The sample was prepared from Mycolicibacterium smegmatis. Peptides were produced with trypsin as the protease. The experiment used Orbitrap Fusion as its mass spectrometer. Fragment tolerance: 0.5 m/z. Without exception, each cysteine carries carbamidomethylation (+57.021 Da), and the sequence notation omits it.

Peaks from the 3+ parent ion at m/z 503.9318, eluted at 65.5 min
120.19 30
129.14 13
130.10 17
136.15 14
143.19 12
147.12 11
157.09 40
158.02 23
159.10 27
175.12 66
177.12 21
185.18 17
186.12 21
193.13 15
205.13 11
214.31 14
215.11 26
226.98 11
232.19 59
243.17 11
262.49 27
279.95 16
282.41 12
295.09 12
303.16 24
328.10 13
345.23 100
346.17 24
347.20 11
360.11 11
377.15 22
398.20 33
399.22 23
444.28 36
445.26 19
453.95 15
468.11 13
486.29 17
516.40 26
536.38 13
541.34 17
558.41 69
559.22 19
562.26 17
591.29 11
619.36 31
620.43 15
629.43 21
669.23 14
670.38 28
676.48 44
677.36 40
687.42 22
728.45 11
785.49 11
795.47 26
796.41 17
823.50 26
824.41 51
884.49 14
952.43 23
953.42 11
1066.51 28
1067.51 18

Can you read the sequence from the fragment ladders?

With m/z 503.9318 and charge 3+, the precursor has a neutral mass of 1508.774 Da.

y series, reading in from the C-terminus, initial value water plus a proton (19.018):
y1 175.12: +156.10 = R
y2 232.19: +57.07 = G
y3 345.23: +113.04 = L/I
y4 444.28: +99.05 = V
y5 558.41: +114.13 = N
y6 687.42: +129.01 = E
MH+ exceeds the last y ion by 822.36, corresponding to a gap that this step does not resolve

Reading from the N-terminal end, the b series starts at a proton (1.007):
b ion 377.15: +376.14 = a gap that this step does not resolve
b ion 619.36: +242.21 = perhaps E + L/I, or K/Q + N (order unknown)
b ion 676.48: +57.12 = G
b ion 823.50: +147.02 = F
b ion 952.43: +128.93 = E
b ion 1066.51: +114.08 = N

Partial sequence: [376.14][242.21]GFENVLGR. L = Leu or Ile.

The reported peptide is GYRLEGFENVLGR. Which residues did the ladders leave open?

GYR accounts for the 376.14 gap (calc. 376.186).
LE accounts for the 242.21 gap (calc. 242.127).
Calculated mass 1508.774 Da; observed 1508.774 Da.

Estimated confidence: 99%
Peaks accounted for: 120.19: imm. F, 136.15: imm. Y, 157.09: y1-H2O, 175.12: y1, 193.13: a2, 215.11: y2-NH3, 232.19: y2, 279.95: y5 2+, 345.23: y3, 377.15: b3, 444.28: y4, 541.34: y5-NH3, 558.41: y5, 559.22: y5 isotope, 619.36: b5, 620.43: b5 isotope, 670.38: y6-NH3, 676.48: b6, 687.42: y6, 823.50: b7, 952.43: b8, 953.42: b8 isotope, 1066.51: b9, 1067.51: b9 isotope